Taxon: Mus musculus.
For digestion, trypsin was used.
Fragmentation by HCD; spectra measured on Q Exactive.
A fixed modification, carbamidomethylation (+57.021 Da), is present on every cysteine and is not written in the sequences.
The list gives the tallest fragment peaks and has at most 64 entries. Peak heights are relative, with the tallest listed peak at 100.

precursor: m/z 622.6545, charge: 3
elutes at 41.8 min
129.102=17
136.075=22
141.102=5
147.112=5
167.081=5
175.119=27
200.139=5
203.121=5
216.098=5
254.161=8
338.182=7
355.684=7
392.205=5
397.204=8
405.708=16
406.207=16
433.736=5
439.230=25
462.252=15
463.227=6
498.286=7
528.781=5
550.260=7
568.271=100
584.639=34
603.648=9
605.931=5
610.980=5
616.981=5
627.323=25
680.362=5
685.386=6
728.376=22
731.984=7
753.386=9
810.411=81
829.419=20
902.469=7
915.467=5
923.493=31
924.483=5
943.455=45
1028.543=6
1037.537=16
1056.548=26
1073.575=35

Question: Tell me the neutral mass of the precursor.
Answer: A neutral mass of 1864.942 Da follows from (m/z − 1.00728) × 3.

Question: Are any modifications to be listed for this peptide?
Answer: Yes; a diglycine remnant of ubiquitin on K10.

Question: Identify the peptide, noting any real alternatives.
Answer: RPPFETTNLK[+114.0429]ETYR (very strong, 99%)

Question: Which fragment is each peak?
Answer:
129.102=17 ?
136.075=22 Y immonium
141.102=5 ?
147.112=5 ?
167.081=5 ?
175.119=27 y1
200.139=5 ?
203.121=5 ?
216.098=5 int(TN)
254.161=8 b2
338.182=7 y2
355.684=7 b6-H2O++
392.205=5 ?
397.204=8 ?
405.708=16 y5++
406.207=16 b7-H2O++
433.736=5 ?
439.230=25 y3
462.252=15 y6++
463.227=6 b8-H2O++
498.286=7 b4
528.781=5 b9++
550.260=7 y4-H2O
568.271=100 y4
584.639=34 ?
603.648=9 ?
605.931=5 ?
610.980=5 ?
616.981=5 precursor-NH3+++
627.323=25 b5
680.362=5 ?
685.386=6 ?
728.376=22 b6
731.984=7 ?
753.386=9 ?
810.411=81 y5
829.419=20 b7
902.469=7 ?
915.467=5 a8
923.493=31 y6
924.483=5 ?
943.455=45 b8
1028.543=6 ?
1037.537=16 y7
1056.548=26 b9
1073.575=35 ?

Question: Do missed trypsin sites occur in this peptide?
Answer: Missed sites: 0.